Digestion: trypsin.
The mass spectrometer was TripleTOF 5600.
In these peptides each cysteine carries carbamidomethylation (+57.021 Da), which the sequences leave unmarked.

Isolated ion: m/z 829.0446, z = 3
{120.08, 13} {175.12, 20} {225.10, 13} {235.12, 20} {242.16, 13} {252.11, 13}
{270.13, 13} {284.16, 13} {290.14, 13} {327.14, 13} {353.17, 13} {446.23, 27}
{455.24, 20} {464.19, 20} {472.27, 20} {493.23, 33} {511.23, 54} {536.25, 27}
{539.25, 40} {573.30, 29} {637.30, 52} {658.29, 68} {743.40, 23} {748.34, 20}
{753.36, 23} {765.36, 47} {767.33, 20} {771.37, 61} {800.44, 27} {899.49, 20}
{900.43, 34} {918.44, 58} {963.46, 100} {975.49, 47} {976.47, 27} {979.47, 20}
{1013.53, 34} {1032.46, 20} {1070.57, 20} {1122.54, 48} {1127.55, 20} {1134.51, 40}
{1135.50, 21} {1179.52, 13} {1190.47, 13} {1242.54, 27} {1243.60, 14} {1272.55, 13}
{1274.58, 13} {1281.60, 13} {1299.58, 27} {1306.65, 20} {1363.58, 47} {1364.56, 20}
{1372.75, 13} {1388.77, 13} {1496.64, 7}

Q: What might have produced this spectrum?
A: TNHSAFLFGFGDGGGGPTQTM[+15.9949]VDR
Probability correct: 0.99

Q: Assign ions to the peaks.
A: 175.12: y1, 290.14: y2, 536.25: y4, 637.30: y5, 765.36: y6, 963.46: y8, 539.25: y10(2+), 1134.51: y11, 1363.58: y14, 1135.50: y22(2+), 511.23: b5, 658.29: b6, 771.37: b7, 918.44: b8, 1122.54: b10, 748.34: y6-NH3, 1299.58: y14-CH4SO, 753.36: b7-H2O, 900.43: b8-H2O, 252.11: NH internal, 120.08: imm. F

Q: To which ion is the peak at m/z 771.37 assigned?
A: The m/z 771.37 peak is b7, meaning the first 7 residues (TNHSAFL), charge 1+.

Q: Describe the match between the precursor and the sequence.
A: Expected m/z 829.0449; deviation -0.3 ppm.